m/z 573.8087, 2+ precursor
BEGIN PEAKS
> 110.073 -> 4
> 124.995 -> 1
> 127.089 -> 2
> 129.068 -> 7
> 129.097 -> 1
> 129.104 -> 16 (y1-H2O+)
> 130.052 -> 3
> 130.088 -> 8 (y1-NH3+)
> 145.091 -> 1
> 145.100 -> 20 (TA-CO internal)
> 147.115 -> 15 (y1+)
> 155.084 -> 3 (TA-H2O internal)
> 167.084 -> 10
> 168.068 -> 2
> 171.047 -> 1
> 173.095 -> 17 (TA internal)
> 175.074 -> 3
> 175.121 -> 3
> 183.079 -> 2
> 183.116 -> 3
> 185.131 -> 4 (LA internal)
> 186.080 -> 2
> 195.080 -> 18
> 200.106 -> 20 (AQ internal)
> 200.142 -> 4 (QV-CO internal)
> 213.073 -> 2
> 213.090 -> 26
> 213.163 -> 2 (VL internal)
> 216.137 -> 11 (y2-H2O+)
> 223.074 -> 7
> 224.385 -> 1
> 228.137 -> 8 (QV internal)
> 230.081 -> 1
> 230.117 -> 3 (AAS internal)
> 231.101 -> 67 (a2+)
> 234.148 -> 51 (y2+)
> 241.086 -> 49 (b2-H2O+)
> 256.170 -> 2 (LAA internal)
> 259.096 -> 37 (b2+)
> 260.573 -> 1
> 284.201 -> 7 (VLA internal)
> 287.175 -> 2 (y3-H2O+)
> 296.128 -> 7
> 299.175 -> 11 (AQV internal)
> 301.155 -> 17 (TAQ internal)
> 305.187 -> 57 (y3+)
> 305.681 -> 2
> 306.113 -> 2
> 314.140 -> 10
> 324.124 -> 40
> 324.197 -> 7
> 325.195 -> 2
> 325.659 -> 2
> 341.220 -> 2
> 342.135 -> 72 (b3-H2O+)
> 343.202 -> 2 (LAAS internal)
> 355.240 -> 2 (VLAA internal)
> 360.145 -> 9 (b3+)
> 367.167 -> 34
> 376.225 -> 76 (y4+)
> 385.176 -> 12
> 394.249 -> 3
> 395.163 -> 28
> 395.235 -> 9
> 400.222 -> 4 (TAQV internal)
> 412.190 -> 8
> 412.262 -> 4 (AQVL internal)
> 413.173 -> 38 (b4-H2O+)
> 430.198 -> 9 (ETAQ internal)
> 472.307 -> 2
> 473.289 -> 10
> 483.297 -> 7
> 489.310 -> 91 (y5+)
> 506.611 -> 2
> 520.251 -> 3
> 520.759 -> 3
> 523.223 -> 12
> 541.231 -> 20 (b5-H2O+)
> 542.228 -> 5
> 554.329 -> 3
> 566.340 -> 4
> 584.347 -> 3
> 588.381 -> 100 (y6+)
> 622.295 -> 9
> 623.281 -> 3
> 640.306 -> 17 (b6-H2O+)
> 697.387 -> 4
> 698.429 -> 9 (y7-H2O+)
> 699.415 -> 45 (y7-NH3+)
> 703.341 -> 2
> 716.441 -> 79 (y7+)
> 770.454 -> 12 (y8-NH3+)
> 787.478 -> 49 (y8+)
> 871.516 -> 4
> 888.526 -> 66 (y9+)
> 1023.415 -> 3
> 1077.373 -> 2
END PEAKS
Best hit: EETAQVLAASK
Confidence: secure, 99%
Other possibilities: none found
Formula: C48H83N13O19; Calculated monoisotopic mass: 1145.5928 Da; Error: +8.7 ppm; Explained intensity: 76%; Protein: Ubiquitin carboxyl-terminal hydrolase MINDY-2 (MINDY2, Q8NBR6); Organism: Homo sapiens; Measured neutral mass: 1145.603 Da

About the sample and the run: Sample from Homo sapiens. Fragmented using HCD.